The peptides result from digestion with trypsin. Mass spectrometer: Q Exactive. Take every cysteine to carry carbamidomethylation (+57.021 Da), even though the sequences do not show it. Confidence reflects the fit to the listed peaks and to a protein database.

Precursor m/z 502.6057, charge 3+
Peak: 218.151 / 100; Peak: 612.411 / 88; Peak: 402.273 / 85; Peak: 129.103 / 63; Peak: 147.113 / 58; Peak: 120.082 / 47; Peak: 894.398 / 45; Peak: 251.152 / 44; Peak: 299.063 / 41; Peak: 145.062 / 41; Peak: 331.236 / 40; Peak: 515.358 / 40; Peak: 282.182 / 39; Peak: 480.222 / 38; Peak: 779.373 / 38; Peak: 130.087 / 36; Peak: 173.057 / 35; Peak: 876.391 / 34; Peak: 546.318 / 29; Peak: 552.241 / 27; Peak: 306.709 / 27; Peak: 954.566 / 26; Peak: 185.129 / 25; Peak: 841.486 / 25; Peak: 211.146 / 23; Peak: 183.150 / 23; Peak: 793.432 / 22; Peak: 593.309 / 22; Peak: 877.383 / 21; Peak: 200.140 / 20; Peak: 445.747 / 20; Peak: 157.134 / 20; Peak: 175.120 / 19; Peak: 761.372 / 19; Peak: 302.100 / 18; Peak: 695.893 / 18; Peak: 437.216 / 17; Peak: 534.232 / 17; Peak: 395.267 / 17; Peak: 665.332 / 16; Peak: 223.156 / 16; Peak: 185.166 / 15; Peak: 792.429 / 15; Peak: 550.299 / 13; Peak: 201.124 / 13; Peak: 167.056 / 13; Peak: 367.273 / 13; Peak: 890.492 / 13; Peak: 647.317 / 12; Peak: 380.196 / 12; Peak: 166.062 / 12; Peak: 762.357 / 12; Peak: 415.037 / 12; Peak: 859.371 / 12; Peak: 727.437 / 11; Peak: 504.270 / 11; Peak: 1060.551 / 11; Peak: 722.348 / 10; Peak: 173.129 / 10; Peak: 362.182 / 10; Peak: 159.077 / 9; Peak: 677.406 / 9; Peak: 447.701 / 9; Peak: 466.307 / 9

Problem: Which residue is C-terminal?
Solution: The residue is lysine (K).

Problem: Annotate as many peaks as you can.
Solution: y1 at 147.113, y2 at 218.151, y3 at 331.236, y4 at 402.273, y5 at 515.358, y6 at 612.411, y6^2 at 306.709, y7 at 727.437, y8 at 841.486, y9 at 954.566, y10^2 at 546.318, y13^2 at 695.893, b2 at 173.057, b3 at 302.100, b5 at 552.241, b6 at 665.332, b7 at 779.373, b8 at 894.398, b8^2 at 447.701, y1-H2O at 129.103, y1-NH3 at 130.087, y2-H2O at 200.140, y2-NH3 at 201.124, b5-H2O at 534.232, b6-H2O at 647.317, b8-H2O at 876.391, b8-NH3 at 877.383, a2 at 145.062, int LA-CO at 157.134, int PL-CO at 183.150, int LA at 185.129, int PL at 211.146, int IH-CO at 223.156, int IH at 251.152, int PLA at 282.182, int EIH-H2O at 362.182, int EIH at 380.196, int PLAI at 395.267, int GEIH at 437.216, int PLAIA at 466.307, int HLND at 480.222

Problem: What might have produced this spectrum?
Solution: N[Deamidated]GEIHLNDPLAIAK 99%

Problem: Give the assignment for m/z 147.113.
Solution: m/z 147.113 represents y1, namely the last residue (K), charge 1+.

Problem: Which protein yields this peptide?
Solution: Glutamate synthase 1 [NADH], chloroplastic (GLT1, Q9LV03), residues 943 to 956 (other genes whose proteins hold it: 3).

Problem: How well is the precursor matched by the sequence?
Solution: Referenced to the computed m/z of 502.6035, the error is +4.5 ppm.

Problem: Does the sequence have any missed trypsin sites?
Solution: No.